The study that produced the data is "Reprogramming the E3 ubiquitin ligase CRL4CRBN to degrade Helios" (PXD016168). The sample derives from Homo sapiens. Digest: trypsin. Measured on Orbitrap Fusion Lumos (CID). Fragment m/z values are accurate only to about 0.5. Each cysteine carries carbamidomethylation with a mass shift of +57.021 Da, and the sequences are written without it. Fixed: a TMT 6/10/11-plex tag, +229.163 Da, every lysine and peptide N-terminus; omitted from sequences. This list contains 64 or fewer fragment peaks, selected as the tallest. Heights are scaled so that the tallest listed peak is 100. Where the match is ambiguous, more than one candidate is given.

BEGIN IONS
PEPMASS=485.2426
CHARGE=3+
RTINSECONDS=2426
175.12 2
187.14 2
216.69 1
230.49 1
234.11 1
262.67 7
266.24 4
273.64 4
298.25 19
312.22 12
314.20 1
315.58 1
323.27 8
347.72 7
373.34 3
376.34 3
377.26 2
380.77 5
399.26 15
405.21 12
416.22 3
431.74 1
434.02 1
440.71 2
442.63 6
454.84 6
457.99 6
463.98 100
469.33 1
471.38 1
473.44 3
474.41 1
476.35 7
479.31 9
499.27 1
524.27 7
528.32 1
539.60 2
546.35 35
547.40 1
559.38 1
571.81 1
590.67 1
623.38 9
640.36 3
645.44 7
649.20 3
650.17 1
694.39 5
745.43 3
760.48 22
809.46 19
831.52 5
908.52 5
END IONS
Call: M[Oxidation]M[Oxidation]VADVFSHR (confidence 0.99)
Modified residues: oxidation on M1 and oxidation on M2 | Chemical formula: C59[13C]4H101N16[15N]O18S2 | Precursor mass error: +0.2 ppm | Protein's organism: Homo sapiens | Stretches of unproven order: M1-M2
Interpreted peaks: y2 = 312.22, y5^2 = 323.27, y6^2 = 380.77, y3 = 399.26, b5^2 = 405.21, y7^2 = 416.22, b6^2 = 454.84, precursor-18^3 = 479.31, b2 = 524.27, y4 = 546.35, y4 iso1 = 547.40, b3 = 623.38, b9^2 = 640.36, y5 = 645.44, b4 = 694.39, y6 = 760.48, b5 = 809.46, y7 = 831.52, b6 = 908.52